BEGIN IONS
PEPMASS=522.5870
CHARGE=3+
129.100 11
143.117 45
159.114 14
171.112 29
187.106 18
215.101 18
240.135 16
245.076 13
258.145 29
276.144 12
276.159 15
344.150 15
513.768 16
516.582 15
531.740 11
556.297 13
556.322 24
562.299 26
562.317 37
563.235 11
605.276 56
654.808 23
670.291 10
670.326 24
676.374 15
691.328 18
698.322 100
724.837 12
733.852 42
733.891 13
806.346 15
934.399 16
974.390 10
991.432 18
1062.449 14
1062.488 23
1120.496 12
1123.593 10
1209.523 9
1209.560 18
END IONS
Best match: VASVFANADKGDDEK
Est. probability: 99%
Modifications: none; Molecular formula: C66H104N18O26; Theoretical neutral mass: 1564.7369 Da; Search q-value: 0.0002; Species: Homo sapiens; Precursor neutral mass: 1564.739 Da; Residues whose order the peaks leave open: N7-A8, G11-D13, E14-K15
Peak identities: y2 +EK at 276.159; y5 +GDD at 563.235; y6 +K at 691.328; y7 +D at 806.346; y9 +NA at 991.432; y10 +A at 1062.488; y10++ at 531.740; y11 +F at 1209.523; y11++ at 605.276; y12++ +V at 654.808; y13++ +S at 698.322; y14++ +A at 733.852; b2 +VA at 171.112; b3 +S at 258.145; y9-NH3 at 974.390; y14-H2O++ at 724.837; b3-H2O at 240.135; a2 at 143.117; prec-H2O+++ at 516.582; internal SV-CO at 159.114; internal SV at 187.106; internal DE at 245.076

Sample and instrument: The material is from Homo sapiens. Tryptic peptides from 4 µg cell lysate, injected onto 2 m monolithic silica C18 capillary column (100 µm i.d.), 8 h gradient at 500 nL/min, TripleTOF 5600. Sample conditions: material: induced pluripotent stem cells; strain: 32R1-P32. Proteolytic enzyme: trypsin. Acquisition instrument: TripleTOF 5600.